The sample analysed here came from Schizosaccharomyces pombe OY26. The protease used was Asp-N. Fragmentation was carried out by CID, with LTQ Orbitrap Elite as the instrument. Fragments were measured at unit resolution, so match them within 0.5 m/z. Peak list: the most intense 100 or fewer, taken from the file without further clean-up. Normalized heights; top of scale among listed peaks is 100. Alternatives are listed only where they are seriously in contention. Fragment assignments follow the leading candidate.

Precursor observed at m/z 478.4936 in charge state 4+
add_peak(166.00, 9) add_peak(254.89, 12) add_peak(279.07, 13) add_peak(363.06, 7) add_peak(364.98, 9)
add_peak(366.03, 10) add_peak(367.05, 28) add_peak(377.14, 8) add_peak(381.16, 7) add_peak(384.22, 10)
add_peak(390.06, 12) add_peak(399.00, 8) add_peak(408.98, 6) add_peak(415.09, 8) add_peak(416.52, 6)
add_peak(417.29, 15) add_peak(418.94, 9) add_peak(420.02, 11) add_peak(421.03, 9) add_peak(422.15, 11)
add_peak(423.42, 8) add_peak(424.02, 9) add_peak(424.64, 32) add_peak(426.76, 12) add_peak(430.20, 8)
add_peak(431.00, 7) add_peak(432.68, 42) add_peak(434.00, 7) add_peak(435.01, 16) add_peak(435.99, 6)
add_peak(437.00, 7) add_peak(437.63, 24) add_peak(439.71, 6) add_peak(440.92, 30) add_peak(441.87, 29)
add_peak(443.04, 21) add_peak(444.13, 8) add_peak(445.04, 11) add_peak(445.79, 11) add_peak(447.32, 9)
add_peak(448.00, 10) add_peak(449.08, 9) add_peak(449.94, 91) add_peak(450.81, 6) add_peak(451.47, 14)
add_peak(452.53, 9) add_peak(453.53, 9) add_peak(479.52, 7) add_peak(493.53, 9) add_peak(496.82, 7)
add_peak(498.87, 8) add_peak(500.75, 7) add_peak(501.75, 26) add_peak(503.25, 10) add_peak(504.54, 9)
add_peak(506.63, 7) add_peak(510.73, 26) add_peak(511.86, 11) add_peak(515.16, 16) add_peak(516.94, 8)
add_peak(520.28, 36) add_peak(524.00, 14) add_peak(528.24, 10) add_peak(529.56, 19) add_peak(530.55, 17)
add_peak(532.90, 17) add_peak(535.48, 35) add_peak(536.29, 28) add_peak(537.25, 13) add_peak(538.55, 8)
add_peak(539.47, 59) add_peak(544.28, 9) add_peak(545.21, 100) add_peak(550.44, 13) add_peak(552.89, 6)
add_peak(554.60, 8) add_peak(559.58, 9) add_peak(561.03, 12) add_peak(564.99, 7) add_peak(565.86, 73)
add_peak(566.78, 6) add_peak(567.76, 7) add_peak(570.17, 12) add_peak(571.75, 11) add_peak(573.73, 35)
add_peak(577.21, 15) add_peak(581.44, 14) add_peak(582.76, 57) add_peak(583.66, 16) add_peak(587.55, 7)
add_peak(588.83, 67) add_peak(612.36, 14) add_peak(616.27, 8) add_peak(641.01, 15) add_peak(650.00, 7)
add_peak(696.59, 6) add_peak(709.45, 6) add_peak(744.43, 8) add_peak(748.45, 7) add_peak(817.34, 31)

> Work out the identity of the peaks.
b14^3 = 545.21, y14^3 = 565.86, b15^3 = 582.76, b11^3 = 432.68, y9^2 or y13^3 = 520.28, b9-H2O^2 = 535.48, b14^2 = 817.34, y2 = 279.07, y4 = 503.25, y1 = 166.00, b9^2 = 544.28, b6 = 744.43, y5 = 616.27, b8^2 = 500.75, b13^2 = 748.45

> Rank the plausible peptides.
DTHNFEKKSAHLSHLF
Conf.: confident, 99%

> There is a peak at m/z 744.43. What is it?
m/z 744.43 is due to b6, that is, the first 6 residues (DTHNFE), charge 1+.

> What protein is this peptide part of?
Putative uncharacterized hydrolase C1020.07 (SPCC1020.07, O59760), residues 112 to 127.